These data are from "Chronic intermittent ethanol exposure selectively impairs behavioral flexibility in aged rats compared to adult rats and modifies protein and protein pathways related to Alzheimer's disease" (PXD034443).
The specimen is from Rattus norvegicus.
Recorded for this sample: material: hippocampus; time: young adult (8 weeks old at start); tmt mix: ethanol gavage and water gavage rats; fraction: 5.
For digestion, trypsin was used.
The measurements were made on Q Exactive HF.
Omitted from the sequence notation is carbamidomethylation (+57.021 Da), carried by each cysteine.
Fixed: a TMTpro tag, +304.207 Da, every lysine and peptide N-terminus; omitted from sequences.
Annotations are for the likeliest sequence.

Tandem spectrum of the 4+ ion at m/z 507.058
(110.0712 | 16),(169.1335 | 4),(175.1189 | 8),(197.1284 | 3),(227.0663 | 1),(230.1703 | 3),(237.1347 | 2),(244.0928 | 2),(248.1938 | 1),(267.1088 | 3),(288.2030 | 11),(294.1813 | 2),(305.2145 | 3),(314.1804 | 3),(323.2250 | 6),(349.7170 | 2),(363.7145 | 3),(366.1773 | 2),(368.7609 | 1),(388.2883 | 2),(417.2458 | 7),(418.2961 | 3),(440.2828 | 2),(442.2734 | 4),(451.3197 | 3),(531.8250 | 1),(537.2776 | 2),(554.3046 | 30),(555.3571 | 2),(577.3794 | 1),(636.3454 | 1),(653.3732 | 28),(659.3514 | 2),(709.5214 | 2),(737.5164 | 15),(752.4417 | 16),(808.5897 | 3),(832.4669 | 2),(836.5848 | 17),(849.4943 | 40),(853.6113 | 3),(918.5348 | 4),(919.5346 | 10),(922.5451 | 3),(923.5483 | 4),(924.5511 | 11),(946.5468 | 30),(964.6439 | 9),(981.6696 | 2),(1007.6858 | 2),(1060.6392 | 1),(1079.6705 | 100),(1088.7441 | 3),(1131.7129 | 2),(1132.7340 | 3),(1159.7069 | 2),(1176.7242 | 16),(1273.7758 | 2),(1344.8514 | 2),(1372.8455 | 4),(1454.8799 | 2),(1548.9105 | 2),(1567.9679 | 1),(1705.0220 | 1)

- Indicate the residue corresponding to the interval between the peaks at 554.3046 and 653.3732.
  The two peaks differ by 99.0686; this matches valine (V), residue mass 99.0684.

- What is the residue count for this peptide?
  Residue count: 12.

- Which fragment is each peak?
  y1 +R	175.1189
y2 +L	288.2030
y3 +E	417.2458
y4 +H	554.3046
y5 +V	653.3732
y6 +V	752.4417
y7 +P	849.4943
y8 +P	946.5468
b1 +K	737.5164
b2 +V	836.5848
b3 +Q	964.6439
b4 +D	1079.6705
b5 +P	1176.7242
b6 +P	1273.7758
b7 +V	1372.8455
y4-NH3	537.2776
y5-NH3	636.3454
y7-NH3	832.4669
b4-NH3(2+)	531.8250
b5-NH3	1159.7069
b8-NH3	1454.8799
a1	709.5214
a2	808.5897
a7	1344.8514
internal-PV-CO	169.1335
internal-PV	197.1284
internal-VH	237.1347
internal-QD	244.0928
internal-HE	267.1088
internal-PPV	294.1813
internal-VHE	366.1773
internal-PPVVHE	659.3514
imm(H)	110.0712
intact tag	305.2145

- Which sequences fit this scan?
  KVQDPPVVHELR
Est. probability: 0.99

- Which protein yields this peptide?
  DnaJ heat shock protein family (Hsp40) member B5 (Dnajb5, A0A0G2K9H9), residues 237 to 248.

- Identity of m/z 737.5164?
  The signal at m/z 737.5164 corresponds to b1, namely the first residue (K), charge 1+.

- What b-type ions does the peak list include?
  b1, b2, b3, b4, b5, b6 and b7.